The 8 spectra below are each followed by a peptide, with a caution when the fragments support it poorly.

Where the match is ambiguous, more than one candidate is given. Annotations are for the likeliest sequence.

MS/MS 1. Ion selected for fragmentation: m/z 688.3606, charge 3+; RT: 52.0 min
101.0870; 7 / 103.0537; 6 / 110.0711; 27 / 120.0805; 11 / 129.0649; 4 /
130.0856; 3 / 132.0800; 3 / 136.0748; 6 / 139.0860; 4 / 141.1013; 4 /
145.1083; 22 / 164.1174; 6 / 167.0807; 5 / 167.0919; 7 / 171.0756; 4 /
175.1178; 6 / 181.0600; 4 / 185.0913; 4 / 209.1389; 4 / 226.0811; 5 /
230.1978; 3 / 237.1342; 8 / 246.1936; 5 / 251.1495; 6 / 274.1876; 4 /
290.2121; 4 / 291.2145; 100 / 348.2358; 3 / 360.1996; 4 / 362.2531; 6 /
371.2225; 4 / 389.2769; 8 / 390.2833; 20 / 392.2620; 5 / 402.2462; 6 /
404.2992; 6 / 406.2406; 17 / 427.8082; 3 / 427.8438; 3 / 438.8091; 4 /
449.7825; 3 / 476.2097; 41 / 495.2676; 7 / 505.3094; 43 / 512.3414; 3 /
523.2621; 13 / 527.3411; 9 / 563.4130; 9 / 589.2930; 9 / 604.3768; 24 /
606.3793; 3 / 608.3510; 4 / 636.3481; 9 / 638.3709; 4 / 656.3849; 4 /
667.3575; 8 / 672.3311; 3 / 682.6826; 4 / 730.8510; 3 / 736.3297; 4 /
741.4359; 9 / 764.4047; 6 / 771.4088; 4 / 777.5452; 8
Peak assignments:
  291.2145 y(1)
  406.2406 y(2)
  505.3094 y(3)
  604.3768 y(4)
  741.4359 y(5)
  371.2225 y(5)^2
  476.2097 b(3)
  589.2930 b(4)
  736.3297 b(5)
  274.1876 y(1)-17
  672.3311 b(5)-64
  209.1389 int(HV-28)
  237.1342 int(HV)
  251.1495 int(IH)
  110.0711 Imm-H
  145.1083 intact tag
Assignment: [+144.1021]-ESDIM[+15.9949]TTNGVIHVVDK[+144.1021] isolated at M+1, 65% or [+144.1021]-ESDIM[+15.9949]TTN[+0.9840]GVIHVVDK[+144.1021], 35%
The 1 Da shift has two readings: isotope or deamidation.
Precursor neutral mass: 2062.060 Da (M+1 peak)

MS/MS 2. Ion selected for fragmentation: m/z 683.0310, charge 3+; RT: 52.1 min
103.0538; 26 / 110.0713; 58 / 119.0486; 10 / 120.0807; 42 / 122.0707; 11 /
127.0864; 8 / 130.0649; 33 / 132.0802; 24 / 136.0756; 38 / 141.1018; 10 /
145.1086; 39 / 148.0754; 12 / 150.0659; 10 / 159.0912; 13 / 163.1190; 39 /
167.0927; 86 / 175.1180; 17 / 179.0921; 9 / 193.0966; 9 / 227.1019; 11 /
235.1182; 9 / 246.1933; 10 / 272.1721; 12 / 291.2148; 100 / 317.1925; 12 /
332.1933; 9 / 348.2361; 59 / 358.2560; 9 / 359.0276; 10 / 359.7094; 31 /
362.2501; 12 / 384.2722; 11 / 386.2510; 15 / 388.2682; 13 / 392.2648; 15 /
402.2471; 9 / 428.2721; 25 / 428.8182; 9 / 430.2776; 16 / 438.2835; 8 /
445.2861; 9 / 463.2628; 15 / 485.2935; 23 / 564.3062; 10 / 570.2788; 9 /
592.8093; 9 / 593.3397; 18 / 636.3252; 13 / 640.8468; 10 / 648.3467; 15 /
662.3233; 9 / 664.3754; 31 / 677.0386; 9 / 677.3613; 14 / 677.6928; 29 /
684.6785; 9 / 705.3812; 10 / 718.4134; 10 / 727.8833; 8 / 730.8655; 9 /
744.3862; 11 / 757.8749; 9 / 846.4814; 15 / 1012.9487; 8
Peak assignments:
  291.2148 y(1)
  485.2935 y(2)
  727.8833 y(11)^2
  317.1925 b(2)
  430.2776 b(3)
  593.3397 b(4)
  664.3754 b(5)
  744.3862 y(4)-18
  846.4814 b(7)-18
  677.0386 precursor-18^3
  677.3613 precursor-17^3
  110.0713 Imm-H
  136.0756 Imm-Y
  145.1086 intact tag
  677.6928 precursor-17^3+i
Assignment: [+144.1021]-ATLYALSHAVNNYH[+57.0215]K[+144.1021], 35% or [+144.1021]-ATLYALSH[+57.0215]AVNNYHK[+144.1021], 35%
These differ only in where the modification sits.
Precursor neutral mass: 2046.071 Da

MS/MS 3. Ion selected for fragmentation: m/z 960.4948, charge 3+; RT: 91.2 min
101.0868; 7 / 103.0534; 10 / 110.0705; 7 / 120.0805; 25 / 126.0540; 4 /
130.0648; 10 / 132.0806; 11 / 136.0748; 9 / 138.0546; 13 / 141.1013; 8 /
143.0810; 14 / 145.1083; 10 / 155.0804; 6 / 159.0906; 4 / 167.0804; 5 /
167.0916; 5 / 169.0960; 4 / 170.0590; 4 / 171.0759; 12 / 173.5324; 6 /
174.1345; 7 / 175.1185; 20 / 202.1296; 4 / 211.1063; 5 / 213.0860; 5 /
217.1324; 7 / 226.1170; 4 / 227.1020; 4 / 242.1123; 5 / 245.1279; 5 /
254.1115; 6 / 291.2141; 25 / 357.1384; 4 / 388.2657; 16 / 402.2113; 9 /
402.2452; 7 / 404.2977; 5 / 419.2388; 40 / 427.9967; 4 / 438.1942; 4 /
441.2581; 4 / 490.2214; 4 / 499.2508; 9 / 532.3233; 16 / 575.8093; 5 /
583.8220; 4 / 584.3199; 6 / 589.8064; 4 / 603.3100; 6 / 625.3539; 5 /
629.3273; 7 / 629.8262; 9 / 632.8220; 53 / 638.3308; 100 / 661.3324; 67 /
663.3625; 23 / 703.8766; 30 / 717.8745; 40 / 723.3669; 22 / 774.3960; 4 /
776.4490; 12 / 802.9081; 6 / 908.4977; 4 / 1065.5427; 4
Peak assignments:
  175.1185 y(1)
  419.2388 y(3)
  532.3233 y(4)
  663.3625 y(5)
  776.4490 y(6)
  589.8064 y(10)^2
  638.3308 y(11)^2
  723.3669 y(13)^2
  202.1296 b(1)
  625.3539 b(5)
  908.4977 b(8)
  632.8220 b(12)^2
  661.3324 b(13)^2
  717.8745 b(14)^2
  774.3960 b(15)^2
  802.9081 b(16)^2
  402.2113 y(3)-17
  629.3273 y(11)-18^2
  174.1345 a(1)
  143.0810 int(P[+15.9949]G-28)
  155.0804 int(GP)
  171.0759 int(P[+15.9949]G)
  211.1063 int(PP[+15.9949])
  217.1324 int(PF-28)
  242.1123 int(P[+15.9949]GA)
  245.1279 int(PF)
  357.1384 int(P[+15.9949]GAD)
  438.1942 int(P[+15.9949]GPP[+15.9949]G)
  120.0805 Imm-F
  145.1083 intact tag
  629.8262 y(11)-18^2+i
Assignment: [+144.1021]-GPP[+15.9949]GRP[+15.9949]GLP[+15.9949]GADGLP[+15.9949]GPP[+15.9949]GTMLMLPFR, 70%
Precursor neutral mass: 2878.463 Da

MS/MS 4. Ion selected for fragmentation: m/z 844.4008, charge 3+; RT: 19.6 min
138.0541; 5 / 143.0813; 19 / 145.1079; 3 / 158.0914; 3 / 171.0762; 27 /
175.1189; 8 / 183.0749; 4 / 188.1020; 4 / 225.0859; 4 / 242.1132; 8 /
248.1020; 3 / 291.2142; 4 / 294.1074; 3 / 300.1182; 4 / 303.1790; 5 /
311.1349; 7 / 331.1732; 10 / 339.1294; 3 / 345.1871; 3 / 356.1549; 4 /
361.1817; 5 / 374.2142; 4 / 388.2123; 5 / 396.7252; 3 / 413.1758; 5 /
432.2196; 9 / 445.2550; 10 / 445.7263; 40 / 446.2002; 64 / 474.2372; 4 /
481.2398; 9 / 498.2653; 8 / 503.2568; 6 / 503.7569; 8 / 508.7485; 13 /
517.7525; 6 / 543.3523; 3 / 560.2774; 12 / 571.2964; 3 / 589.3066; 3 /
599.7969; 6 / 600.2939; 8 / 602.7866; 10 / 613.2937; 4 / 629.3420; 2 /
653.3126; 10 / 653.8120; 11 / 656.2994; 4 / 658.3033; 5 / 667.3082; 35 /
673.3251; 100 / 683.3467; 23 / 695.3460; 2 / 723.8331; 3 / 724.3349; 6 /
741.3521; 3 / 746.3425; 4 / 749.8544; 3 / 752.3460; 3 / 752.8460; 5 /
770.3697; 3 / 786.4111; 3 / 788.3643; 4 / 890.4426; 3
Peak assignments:
  175.1189 y(1)
  361.1817 y(3)
  432.2196 y(4)
  503.2568 y(5)
  560.2774 y(6)
  673.3251 y(7)
  786.4111 y(8)
  599.7969 y(13)^2
  331.1732 b(2)
  446.2002 b(3)
  388.2123 b(5)^2
  890.4426 b(6)
  445.7263 b(6)^2
  474.2372 b(7)^2
  517.7525 b(8)^2
  602.7866 b(10)^2
  667.3082 b(11)^2
  723.8331 b(12)^2
  752.3460 b(13)^2
  158.0914 y(1)-17
  656.2994 y(7)-17
  508.7485 b(8)-18^2
  658.3033 b(11)-18^2
  303.1790 a(2)
  143.0813 int(AA)
  171.0762 int(P[+15.9949]G)
  242.1132 int(P[+15.9949]GA)
  300.1182 int(P[+15.9949]GE)
  356.1549 int(P[+15.9949]GAN)
  413.1758 int(P[+15.9949]GANG)
  445.2550 int(DGK[+144.1021])
  145.1079 intact tag
  600.2939 y(13)^2+i
  752.8460 b(13)^2+i
Assignment: [+144.1021]-GEDGK[+144.1021]DGSP[+15.9949]GEP[+15.9949]GANGLP[+15.9949]GAAGER, 70%
Precursor neutral mass: 2530.181 Da

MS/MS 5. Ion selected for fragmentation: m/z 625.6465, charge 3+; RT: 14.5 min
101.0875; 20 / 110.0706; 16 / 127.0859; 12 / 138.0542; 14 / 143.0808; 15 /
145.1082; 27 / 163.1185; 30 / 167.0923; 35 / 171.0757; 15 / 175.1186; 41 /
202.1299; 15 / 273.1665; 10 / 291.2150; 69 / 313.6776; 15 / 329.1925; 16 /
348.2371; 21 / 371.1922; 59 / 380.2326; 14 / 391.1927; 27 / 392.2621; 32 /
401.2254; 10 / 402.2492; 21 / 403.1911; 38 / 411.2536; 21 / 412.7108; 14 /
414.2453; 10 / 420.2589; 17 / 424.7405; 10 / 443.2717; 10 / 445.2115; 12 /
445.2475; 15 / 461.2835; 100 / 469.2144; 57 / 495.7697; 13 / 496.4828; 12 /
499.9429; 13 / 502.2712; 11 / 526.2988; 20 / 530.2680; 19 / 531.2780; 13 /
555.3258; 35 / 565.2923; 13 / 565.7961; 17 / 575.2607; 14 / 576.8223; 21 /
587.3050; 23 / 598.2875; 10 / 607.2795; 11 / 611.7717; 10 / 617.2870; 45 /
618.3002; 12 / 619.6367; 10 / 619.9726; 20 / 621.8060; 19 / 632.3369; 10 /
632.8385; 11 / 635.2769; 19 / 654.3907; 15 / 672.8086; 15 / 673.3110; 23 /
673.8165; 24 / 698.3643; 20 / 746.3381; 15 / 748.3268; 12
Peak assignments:
  291.2150 y(1)
  392.2621 y(2)
  555.3258 y(3)
  654.3907 y(4)
  424.7405 y(5)^2
  565.2923 y(8)^2
  445.2475 b(3)
  746.3381 b(6)
  619.6367 precursor-18^3
  619.9726 precursor-17^3
  110.0706 Imm-H
  145.1082 intact tag
  565.7961 y(8)^2+i
Assignment: [+144.1021]-TAQEGDHGSH[+57.0215]VYTK[+144.1021], 65% or [+144.1021]-TAQEGDH[+57.0215]GSHVYTK[+144.1021], 10%
These differ only in where the modification sits.
Precursor neutral mass: 1873.918 Da

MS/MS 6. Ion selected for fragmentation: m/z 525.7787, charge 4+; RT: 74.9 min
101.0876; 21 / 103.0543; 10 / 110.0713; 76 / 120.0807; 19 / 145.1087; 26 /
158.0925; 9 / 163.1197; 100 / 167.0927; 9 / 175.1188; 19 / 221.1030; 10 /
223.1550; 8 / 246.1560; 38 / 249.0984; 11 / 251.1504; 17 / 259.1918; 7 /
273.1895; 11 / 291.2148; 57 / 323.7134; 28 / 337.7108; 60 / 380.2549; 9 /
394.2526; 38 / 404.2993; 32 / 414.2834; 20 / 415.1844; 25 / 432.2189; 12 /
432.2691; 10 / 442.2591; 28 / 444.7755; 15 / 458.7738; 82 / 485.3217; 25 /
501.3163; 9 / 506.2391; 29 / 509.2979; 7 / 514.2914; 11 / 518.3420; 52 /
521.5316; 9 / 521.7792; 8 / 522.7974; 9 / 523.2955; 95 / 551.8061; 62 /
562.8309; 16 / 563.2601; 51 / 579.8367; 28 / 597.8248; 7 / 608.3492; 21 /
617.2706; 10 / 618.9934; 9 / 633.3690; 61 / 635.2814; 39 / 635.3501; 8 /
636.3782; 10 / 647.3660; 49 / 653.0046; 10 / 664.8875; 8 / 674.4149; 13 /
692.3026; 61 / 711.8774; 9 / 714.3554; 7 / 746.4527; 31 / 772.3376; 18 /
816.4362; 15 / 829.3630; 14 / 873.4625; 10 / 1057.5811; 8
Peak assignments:
  175.1188 y(1)
  246.1560 y(2)
  506.2391 y(4)
  635.2814 y(5)
  829.3630 y(6)
  415.1844 y(6)^2
  273.1895 b(2)^2
  674.4149 b(3)
  337.7108 b(3)^2
  394.2526 b(4)^2
  458.7738 b(5)^2
  523.2955 b(6)^2
  579.8367 b(7)^2
  636.3782 b(8)^2
  618.9934 b(12)^3
  158.0925 y(1)-17
  617.2706 y(5)-18
  514.2914 b(6)-18^2
  521.5316 precursor-17^4
  110.0713 Imm-H
  145.1087 intact tag
  521.7792 precursor-17^4+i
Assignment: [+144.1021]-K[+144.1021]QELEEILH[+57.0215]EMEAR, 45% or [+144.1021]-K[+144.1021]QELEEILHEME[+57.0215]AR, 25% or [+144.1021]-K[+144.1021]QELEEILHE[+57.0215]MEAR, 5%
These differ only in where the modification sits.
Precursor neutral mass: 2099.086 Da

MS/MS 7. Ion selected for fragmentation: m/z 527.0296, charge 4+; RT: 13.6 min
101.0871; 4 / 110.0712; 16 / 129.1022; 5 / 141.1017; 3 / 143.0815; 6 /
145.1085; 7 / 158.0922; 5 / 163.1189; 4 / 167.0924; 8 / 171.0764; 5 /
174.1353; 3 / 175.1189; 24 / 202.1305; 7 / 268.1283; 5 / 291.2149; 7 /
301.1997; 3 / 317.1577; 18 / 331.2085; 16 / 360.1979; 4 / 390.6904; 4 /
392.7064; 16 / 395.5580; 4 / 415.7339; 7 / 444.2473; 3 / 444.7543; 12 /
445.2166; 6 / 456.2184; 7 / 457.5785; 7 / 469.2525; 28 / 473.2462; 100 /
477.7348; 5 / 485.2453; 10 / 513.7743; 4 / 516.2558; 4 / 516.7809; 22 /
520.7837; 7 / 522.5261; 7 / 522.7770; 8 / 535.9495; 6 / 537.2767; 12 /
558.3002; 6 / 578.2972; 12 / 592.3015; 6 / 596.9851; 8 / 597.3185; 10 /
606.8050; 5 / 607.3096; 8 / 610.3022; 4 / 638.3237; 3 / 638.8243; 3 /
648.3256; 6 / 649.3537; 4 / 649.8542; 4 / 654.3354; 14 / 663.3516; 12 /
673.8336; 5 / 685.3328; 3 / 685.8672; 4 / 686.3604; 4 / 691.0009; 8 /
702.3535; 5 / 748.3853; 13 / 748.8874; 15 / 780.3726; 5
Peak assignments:
  175.1189 y(1)
  331.2085 y(3)
  444.7543 y(7)^2
  516.7809 y(9)^2
  638.3237 y(12)^2
  596.9851 y(16)^3
  202.1305 b(1)
  317.1577 b(2)
  445.2166 b(4)
  415.7339 b(6)^2
  444.2473 b(7)^2
  537.2767 b(9)^2
  592.3015 b(15)^3
  158.0922 y(1)-17
  685.3328 b(13)-18^2
  174.1353 a(1)
  360.1979 a(3)
  522.5261 precursor-18^4
  522.7770 precursor-17^4
  558.3002 int(P[+15.9949]GK[+144.1021]D)
  686.3604 int(P[+15.9949]K[+144.1021]GADG)
  145.1085 intact tag
  597.3185 y(16)^3+i
  638.8243 y(12)^2+i
Assignment: [+144.1021]-GDAGP[+15.9949]K[+144.1021]GADGSP[+15.9949]GK[+144.1021]DGVR, 75%
Precursor neutral mass: 2104.089 Da

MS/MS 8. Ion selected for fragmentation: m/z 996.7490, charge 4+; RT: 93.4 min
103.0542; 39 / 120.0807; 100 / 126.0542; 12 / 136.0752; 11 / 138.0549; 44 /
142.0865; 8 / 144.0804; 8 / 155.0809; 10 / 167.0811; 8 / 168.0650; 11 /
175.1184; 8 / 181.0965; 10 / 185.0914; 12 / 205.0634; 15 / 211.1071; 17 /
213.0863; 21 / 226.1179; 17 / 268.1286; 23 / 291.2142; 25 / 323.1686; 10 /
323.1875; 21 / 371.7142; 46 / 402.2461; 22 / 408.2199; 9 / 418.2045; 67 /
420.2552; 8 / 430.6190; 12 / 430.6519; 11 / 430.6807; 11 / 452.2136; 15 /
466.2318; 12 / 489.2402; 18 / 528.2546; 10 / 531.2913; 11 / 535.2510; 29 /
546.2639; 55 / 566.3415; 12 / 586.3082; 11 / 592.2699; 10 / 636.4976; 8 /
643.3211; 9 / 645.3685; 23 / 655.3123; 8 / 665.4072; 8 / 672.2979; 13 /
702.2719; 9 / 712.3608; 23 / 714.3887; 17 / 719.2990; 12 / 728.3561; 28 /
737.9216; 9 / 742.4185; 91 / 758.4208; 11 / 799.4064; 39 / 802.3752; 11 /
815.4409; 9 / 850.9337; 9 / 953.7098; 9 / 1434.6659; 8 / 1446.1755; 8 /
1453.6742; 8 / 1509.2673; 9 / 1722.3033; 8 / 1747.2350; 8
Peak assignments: none
Assignment: no confident match
Precursor neutral mass: 3982.967 Da

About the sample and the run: The sample was sourced from Homo sapiens. Sample details: material: brain vessel tissue; groups in itraq mix: control and three intracranial aneurysm subgroups (pooled). The protease here was trypsin. Instrument = LTQ Orbitrap; fragmentation = HCD.